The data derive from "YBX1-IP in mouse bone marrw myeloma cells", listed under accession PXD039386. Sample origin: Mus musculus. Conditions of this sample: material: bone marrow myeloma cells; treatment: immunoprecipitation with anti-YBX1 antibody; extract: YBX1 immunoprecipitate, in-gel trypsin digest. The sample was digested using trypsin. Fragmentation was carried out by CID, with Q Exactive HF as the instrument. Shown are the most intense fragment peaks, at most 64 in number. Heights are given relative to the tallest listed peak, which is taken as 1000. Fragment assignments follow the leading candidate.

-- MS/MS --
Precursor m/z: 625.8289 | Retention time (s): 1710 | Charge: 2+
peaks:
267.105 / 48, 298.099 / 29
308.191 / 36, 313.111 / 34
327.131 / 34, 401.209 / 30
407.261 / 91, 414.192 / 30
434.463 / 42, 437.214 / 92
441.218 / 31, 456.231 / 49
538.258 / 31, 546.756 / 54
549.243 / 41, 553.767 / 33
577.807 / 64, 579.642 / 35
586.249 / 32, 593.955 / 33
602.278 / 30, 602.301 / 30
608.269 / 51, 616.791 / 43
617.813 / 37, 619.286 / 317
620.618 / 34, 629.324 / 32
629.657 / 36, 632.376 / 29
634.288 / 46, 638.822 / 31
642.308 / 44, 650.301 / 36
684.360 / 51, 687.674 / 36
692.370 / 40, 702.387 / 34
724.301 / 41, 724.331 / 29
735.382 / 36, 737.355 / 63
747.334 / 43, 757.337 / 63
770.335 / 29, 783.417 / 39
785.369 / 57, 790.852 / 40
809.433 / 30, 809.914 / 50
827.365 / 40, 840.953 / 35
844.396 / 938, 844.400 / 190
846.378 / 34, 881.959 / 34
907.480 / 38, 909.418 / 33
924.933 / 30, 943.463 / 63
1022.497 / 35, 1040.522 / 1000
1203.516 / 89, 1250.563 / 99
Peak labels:
- b3, 308.191
- b4, 407.261
- y7-NH3++, 414.192
- int(PQPN), 437.214
- int(PQPNT), 538.258
- y5, 619.286
- b6, 632.376
- y6, 747.334
- y7-NH3, 827.365
- y7, 844.396
- y8, 943.463
- y9-H2O, 1022.497
- y9, 1040.522
Assignment: PLPVPQPNTC[+57.0215]K
Match confidence: very strong
Modifications: carbamidomethylation on C10
Chemical formula: C55H91N15O16S
Calculated monoisotopic mass: 1249.6489 Da
Error: -4.5 ppm
Cleavages seen: 5 of 10
Source protein: Fibulin-2 (Fbln2, P37889)
Location: 664-674
Taxon: Mus musculus
Cleavage: one end was not made by the enzyme
Order taken from the database: P1-L2, P7-K11